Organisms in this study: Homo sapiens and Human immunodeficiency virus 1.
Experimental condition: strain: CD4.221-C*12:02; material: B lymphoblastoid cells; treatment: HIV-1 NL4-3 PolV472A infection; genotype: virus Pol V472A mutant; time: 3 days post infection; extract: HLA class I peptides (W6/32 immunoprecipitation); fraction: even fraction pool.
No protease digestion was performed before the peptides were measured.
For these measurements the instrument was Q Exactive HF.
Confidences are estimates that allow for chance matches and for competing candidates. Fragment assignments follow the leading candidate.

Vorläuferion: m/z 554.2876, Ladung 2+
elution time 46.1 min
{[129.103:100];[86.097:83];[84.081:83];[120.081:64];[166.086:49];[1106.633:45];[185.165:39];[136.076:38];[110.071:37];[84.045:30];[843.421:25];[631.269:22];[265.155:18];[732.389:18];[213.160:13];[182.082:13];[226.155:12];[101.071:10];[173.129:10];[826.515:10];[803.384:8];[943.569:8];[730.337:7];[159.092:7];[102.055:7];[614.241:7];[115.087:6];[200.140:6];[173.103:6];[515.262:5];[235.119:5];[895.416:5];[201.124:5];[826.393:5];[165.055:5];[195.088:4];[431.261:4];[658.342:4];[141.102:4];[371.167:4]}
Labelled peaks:
m/z 166.09: y1
m/z 265.16: y2
m/z 895.42: y8
m/z 213.16: b2
m/z 658.34: b6
m/z 843.42: b8
m/z 826.39: b8-NH3
m/z 185.17: a2
m/z 84.05: Q-NH3 immonium
m/z 84.08: K-NH3 immonium
m/z 86.10: L/I immonium
m/z 101.07: Q immonium
m/z 120.08: F immonium
Assignment: VIKDSDGQVF
Estimated confidence: 90%
Chemical formula: C49H78N12O17
Error: -0.1 ppm
Intensity explained: 52%
Cleavages seen: 4 of 9
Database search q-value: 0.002
Measured neutral mass: 1106.561 Da
Residues whose order the peaks leave open: V1-I2, K3-D6, G7-Q8